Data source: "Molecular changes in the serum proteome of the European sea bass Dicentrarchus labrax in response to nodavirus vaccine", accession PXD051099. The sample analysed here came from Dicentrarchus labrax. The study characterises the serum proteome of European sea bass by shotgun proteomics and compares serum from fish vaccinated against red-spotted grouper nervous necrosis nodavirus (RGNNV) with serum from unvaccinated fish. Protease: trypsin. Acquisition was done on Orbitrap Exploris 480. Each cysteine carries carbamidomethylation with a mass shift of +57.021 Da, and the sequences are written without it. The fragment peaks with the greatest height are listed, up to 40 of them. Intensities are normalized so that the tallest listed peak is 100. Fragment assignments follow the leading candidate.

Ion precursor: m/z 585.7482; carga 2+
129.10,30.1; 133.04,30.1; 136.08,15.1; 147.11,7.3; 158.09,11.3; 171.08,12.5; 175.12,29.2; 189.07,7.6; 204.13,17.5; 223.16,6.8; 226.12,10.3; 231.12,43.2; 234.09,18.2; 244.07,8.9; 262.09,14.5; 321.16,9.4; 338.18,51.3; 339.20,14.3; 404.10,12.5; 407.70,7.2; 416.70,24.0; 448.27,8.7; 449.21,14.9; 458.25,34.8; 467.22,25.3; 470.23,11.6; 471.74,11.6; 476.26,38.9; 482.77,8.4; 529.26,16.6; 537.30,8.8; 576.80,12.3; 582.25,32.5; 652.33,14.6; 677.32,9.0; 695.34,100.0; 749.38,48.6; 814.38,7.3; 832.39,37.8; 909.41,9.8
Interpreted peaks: {"y1": 147.11, "y2": 204.13, "y5": 537.30, "y6": 652.33, "y7": 749.38, "y8": 909.41, "b2": 262.09, "y1-18": 129.10, "b2-18": 244.07, "b3-18": 404.10, "a1": 133.04, "a2": 234.09, "Imm-Y": 136.08}
Matches: {"CTCPN[Deamidated]GYIGK": "almost certain, 99%"}
Mods: deamidation on N5; Calculated monoisotopic mass: 1169.4845 Da; Mass error: -2.3 ppm; Bonds covered: 6 of 9; Precursor neutral mass: 1169.482 Da; Residues the ladder does not order: C1-T2, G6-I8